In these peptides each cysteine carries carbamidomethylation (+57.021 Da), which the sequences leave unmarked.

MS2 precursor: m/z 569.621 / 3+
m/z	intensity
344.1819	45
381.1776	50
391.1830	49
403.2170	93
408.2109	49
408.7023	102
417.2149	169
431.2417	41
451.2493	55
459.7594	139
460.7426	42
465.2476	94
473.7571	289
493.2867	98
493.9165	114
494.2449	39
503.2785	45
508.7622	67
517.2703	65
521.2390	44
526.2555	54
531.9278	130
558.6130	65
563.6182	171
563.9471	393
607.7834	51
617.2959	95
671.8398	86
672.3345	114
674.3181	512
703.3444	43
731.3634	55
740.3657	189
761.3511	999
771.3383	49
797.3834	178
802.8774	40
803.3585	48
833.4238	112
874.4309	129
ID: INHKPNELSGGEQQR (confidence 99%)
PTMs: none
Chemical formula: C70H115N25O25
Explained intensity: 79%
Protein: ABC transporter-like protein (NU08_3608, A0A444VUD7)
Measured neutral mass: 1705.841 Da
Residues whose order the peaks leave open: P5-E7, G11-R15
Ions assigned:
344.1819	45	b6-NH3^2+
381.1776	50	y7^2+
391.1830	49	none
403.2170	93	none
408.2109	49	b7-H2O^2+
408.7023	102	b7-NH3^2+
417.2149	169	b7^2+
431.2417	41	none
451.2493	55	none
459.7594	139	none
460.7426	42	none
465.2476	94	b8-NH3^2+
473.7571	289	b8^2+
493.2867	98	b4
493.9165	114	none
494.2449	39	none
503.2785	45	none
508.7622	67	b9-NH3^2+
517.2703	65	b9^2+
521.2390	44	none
526.2555	54	none
531.9278	130	y14^3+
558.6130	65	none
563.6182	171	precursor-H2O^3+
563.9471	393	precursor-NH3^3+
607.7834	51	y11^2+
617.2959	95	y5
671.8398	86	y12^2+
672.3345	114	none
674.3181	512	y6
703.3444	43	none
731.3634	55	y13-H2O^2+
740.3657	189	y13^2+
761.3511	999	y7
771.3383	49	none
797.3834	178	y14^2+
802.8774	40	none
803.3585	48	none
833.4238	112	b7
874.4309	129	y8

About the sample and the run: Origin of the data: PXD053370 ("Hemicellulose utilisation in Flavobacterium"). The sample under study is from Flavobacterium sp. F52. The sample: strain: DSM2064 (UW101); material: whole cells; medium: minimal A medium with glucose. The digesting enzyme was trypsin. The peptides were measured on Orbitrap Fusion.